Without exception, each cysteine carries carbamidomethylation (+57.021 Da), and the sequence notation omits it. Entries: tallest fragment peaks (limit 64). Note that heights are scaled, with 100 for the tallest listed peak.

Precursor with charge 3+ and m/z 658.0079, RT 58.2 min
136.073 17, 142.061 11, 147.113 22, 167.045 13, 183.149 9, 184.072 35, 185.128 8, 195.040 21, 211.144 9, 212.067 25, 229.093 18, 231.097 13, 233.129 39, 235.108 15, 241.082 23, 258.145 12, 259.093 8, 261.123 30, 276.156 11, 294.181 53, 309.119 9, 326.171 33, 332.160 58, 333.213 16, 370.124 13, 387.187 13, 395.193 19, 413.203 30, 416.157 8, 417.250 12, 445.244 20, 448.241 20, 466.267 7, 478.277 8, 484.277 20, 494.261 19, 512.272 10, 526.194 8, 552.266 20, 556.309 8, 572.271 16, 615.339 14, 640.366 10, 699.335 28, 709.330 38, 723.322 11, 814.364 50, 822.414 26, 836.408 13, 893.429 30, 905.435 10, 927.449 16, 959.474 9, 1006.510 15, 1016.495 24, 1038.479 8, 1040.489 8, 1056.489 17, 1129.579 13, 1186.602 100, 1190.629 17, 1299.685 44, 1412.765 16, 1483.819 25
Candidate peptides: {"NNPYALIGLGHLHYDFK": 0.99}
Calculated mass: 1971.0003 Da; Precursor mass error: +0.8 ppm; Share of listed intensity explained: 42%
Peak annotations:
m/z 136.073: Imm-Y
m/z 147.113: y(1)+
m/z 212.067: b(2)-NH3+
m/z 229.093: b(2)+
m/z 294.181: y(2)+
m/z 309.119: b(3)-NH3+
m/z 332.160: PYA internal
m/z 416.157: HYD internal
m/z 445.244: PYAL internal
m/z 572.271: y(4)+
m/z 709.330: y(5)+
m/z 822.414: y(6)+
m/z 959.474: y(7)+
m/z 1016.495: y(8)+
m/z 1129.579: y(9)+
m/z 1186.602: y(10)+
m/z 1299.685: y(11)+
m/z 1412.765: y(12)+
m/z 1483.819: y(13)+

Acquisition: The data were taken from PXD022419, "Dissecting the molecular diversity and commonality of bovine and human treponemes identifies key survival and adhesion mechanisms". Sample conditions: organism: Treponema phagedenis; material: cell pellet. Digested with trypsin. What were the spectra measured on? Q Exactive.